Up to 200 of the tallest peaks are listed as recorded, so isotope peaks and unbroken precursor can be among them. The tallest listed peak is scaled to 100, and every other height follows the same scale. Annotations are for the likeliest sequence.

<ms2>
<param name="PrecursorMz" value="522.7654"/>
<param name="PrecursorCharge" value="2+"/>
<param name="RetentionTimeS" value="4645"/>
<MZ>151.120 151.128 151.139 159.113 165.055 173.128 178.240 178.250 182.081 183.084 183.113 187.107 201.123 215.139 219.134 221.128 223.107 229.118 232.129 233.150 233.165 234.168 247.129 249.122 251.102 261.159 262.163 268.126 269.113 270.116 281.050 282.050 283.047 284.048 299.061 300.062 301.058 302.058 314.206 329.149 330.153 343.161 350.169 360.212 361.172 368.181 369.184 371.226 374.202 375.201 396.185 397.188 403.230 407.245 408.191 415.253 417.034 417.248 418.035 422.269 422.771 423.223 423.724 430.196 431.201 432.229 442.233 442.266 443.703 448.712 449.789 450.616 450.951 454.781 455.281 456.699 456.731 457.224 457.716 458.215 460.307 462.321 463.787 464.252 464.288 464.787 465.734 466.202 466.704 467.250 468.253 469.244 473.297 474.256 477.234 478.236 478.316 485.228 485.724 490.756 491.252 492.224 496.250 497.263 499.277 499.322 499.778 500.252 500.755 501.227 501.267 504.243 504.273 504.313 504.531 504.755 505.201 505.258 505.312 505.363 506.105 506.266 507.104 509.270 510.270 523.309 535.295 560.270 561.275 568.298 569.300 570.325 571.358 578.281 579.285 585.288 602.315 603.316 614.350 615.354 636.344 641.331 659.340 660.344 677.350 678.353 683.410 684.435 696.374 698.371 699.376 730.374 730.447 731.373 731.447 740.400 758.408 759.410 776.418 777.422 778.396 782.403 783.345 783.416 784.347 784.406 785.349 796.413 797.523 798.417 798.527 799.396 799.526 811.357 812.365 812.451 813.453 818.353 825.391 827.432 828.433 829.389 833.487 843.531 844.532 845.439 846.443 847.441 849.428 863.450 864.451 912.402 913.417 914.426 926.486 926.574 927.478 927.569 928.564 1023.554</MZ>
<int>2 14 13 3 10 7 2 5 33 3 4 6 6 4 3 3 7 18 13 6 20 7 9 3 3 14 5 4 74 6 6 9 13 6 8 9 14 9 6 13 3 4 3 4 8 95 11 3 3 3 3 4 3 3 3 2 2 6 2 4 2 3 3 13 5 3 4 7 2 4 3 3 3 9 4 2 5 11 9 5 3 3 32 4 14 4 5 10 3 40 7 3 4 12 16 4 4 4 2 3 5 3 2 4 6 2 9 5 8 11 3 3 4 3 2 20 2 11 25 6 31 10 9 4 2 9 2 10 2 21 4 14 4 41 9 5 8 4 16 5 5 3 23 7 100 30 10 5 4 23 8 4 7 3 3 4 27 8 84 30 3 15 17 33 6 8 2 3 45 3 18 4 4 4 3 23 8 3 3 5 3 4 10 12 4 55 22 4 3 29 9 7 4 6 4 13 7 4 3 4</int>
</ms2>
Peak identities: internal VS-CO = 159.113, internal TV-CO = 173.128, y1 = 182.081, y1 13C = 183.084, internal TV-H2O = 183.113, internal VS = 187.107, internal TV = 201.123, internal LT = 215.139, a2 = 221.128, internal DL = 229.118, b2 = 249.122, y2-H2O = 251.102, y2 = 269.113, y2 13C = 270.116, internal LTV = 314.206, y3-H2O = 350.169, y3 = 368.181, y3 13C = 369.184, y4 = 467.250, y4 13C = 468.253, b4 = 477.234, b4 13C = 478.236, b5-H2O = 560.270, b5-H2O 13C = 561.275, y5 = 568.298, y5 13C = 569.300, b5 = 578.281, b5 13C = 579.285, b6-H2O = 659.340, b6-H2O 13C = 660.344, b6 = 677.350, b6 13C = 678.353, b7-H2O = 758.408, b7-H2O 13C = 759.410, b7 = 776.418, b7 13C = 777.422, y7-H2O = 778.396, y7 = 796.413, b8-H2O = 845.439, b8-H2O 13C = 846.443, b8-H2O 13C2 = 847.441, b8 = 863.450, b8 13C = 864.451
Interpretation: TFDLTVVSY (near certain)
Modified residues: none
Precursor mass error: -1.2 ppm
Explained intensity: 44%
Backbone bonds with an ion: 6 of 8
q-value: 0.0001
Taxon: Homo sapiens
Order not fixed by the main ion series: T1-F2, D3-L4

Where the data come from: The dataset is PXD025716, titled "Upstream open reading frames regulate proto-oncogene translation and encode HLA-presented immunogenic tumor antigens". Taxon: Homo sapiens. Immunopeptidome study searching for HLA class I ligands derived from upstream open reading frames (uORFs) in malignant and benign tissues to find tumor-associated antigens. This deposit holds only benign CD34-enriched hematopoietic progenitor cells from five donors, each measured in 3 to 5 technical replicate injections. Recorded for this sample: material: CD34-enriched hematopoietic progenitor cells from mobilized blood; clinical group: benign (no hematological malignancy); extract: HLA class I peptides (W6/32 immunoaffinity); method: nano-LC-MS/MS, Orbitrap Fusion Lumos, CID, positive. Digestion enzyme: none used. Fragmentation used: CID.